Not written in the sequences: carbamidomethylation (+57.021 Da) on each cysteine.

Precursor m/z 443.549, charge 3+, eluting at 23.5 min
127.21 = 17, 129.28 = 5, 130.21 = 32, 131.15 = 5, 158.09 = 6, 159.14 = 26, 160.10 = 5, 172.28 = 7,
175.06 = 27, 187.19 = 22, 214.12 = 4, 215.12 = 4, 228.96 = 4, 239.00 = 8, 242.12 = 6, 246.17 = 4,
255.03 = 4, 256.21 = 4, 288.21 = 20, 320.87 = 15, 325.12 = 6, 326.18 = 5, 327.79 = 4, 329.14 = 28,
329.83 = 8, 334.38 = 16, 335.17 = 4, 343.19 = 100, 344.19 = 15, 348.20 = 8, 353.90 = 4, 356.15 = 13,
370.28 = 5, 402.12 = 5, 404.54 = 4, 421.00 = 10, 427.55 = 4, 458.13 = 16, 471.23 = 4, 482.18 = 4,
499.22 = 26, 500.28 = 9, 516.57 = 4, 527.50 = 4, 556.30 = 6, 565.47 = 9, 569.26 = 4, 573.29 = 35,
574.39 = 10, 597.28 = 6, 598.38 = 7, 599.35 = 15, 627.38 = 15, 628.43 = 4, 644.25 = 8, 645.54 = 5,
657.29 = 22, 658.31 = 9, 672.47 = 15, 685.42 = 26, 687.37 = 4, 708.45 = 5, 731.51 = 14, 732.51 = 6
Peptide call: VRENWADDPAR
ID confidence: near certain
Modified residues: none
Elemental formula: C56H85N19O19
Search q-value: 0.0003
Source protein: GTPase Era (era, A0A1P8QUH7)
Protein positions: 305-315
Taxon: Methylorubrum extorquens
Precursor neutral mass: 1327.625 Da
Residues the ladder does not order: V1-R2, E3-N4
Fragment annotation:
127.21 = 17 "none", 129.28 = 5 "none", 130.21 = 32 "none", 131.15 = 5 "none", 158.09 = 6 "y1-NH3", 159.14 = 26 "immonium W", 160.10 = 5 "none", 172.28 = 7 "none",
175.06 = 27 "y1", 187.19 = 22 "none", 214.12 = 4 "none", 215.12 = 4 "none", 228.96 = 4 "none", 239.00 = 8 "none", 242.12 = 6 "none", 246.17 = 4 "y2",
255.03 = 4 "none", 256.21 = 4 "b2", 288.21 = 20 "none", 320.87 = 15 "none", 325.12 = 6 "none", 326.18 = 5 "none", 327.79 = 4 "none", 329.14 = 28 "none",
329.83 = 8 "none", 334.38 = 16 "b5-H2O++", 335.17 = 4 "none", 343.19 = 100 "y3", 344.19 = 15 "none", 348.20 = 8 "none", 353.90 = 4 "none", 356.15 = 13 "none",
370.28 = 5 "none", 402.12 = 5 "none", 404.54 = 4 "none", 421.00 = 10 "none", 427.55 = 4 "none", 458.13 = 16 "y4", 471.23 = 4 "none", 482.18 = 4 "b4-NH3",
499.22 = 26 "b4", 500.28 = 9 "b4 iso1", 516.57 = 4 "none", 527.50 = 4 "none", 556.30 = 6 "none", 565.47 = 9 "none", 569.26 = 4 "none", 573.29 = 35 "y5",
574.39 = 10 "y5 iso1", 597.28 = 6 "none", 598.38 = 7 "none", 599.35 = 15 "none", 627.38 = 15 "none", 628.43 = 4 "none", 644.25 = 8 "y6", 645.54 = 5 "none",
657.29 = 22 "none", 658.31 = 9 "none", 672.47 = 15 "none", 685.42 = 26 "b5", 687.37 = 4 "none", 708.45 = 5 "none", 731.51 = 14 "none", 732.51 = 6 "none"

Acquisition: The sample was sourced from Methylorubrum extorquens PA1. Experimental condition: strain: PA1; material: bacterial cells. Protease: trypsin. Spectra were acquired by HCD fragmentation; the instrument was Orbitrap Fusion. Low-resolution MS/MS; allow 0.5 m/z on fragment masses.